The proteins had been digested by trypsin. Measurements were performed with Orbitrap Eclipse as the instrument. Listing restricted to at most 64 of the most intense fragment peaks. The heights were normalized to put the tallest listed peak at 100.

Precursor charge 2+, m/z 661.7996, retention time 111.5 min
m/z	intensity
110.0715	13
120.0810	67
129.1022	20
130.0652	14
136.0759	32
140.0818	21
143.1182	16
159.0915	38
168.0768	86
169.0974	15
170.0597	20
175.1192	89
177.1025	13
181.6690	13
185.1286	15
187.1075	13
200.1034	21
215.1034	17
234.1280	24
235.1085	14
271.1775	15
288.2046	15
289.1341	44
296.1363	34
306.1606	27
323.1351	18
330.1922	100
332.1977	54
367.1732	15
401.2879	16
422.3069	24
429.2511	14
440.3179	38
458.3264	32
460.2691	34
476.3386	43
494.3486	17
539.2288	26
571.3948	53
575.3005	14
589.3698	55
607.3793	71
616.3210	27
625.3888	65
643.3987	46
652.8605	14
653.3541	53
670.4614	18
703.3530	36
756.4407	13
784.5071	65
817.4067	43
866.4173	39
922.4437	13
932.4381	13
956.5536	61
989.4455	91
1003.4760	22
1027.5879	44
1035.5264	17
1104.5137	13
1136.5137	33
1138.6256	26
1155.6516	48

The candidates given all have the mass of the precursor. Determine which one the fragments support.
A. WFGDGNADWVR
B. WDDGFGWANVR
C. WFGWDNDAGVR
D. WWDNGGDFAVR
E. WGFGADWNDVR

A (WFGDGNADWVR). b and y ions with a match: 7 for A, 2 for B, 4 for C, 2 for D and 3 for E.

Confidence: high, 99%
Ions assigned: 120.0810 -> imm F; 159.0915 -> imm W; 175.1192 -> y1; 306.1606 -> a2; 460.2691 -> y3; 575.3005 -> y4; 817.4067 -> y7; 932.4381 -> y8; 989.4455 -> y9; 1136.5137 -> y10